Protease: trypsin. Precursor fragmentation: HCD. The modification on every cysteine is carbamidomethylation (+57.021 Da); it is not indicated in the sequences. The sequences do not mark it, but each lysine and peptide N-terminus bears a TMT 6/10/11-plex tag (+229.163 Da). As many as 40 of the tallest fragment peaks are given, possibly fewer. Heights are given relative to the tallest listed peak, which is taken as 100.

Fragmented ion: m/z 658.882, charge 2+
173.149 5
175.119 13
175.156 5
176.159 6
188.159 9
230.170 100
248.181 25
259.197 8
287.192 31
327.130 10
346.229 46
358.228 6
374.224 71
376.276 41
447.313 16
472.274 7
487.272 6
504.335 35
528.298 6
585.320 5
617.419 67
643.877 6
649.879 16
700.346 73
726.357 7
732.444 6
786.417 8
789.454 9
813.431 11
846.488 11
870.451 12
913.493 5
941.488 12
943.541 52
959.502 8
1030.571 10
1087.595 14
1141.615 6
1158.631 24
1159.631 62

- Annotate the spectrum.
  y1 +K at 376.276 | y2 +A at 447.313 | y3 +G at 504.335 | y4 +L at 617.419 | y5 +D at 732.444 | y7 +GG at 846.488 | y8 +P at 943.541 | y8^2 at 472.274 | y9 +S at 1030.571 | b1 +G at 287.192 | b2 +S at 374.224 | b4 +PG at 528.298 | b5 +G at 585.320 | b6 +D at 700.346 | b7 +L at 813.431 | b8 +G at 870.451 | b9 +A at 941.488 | a1 at 259.197 | a2 at 346.229 | a9 at 913.493 | precursor-18^2 at 649.879 | PGGD internal at 327.130 | cleaved tag at 230.170

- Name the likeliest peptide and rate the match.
  GSPGGDLGAK (near certain)

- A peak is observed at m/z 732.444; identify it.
  m/z: 732.444 | Ion: y5 | Description: the last 5 residues (DLGAK), charge 1+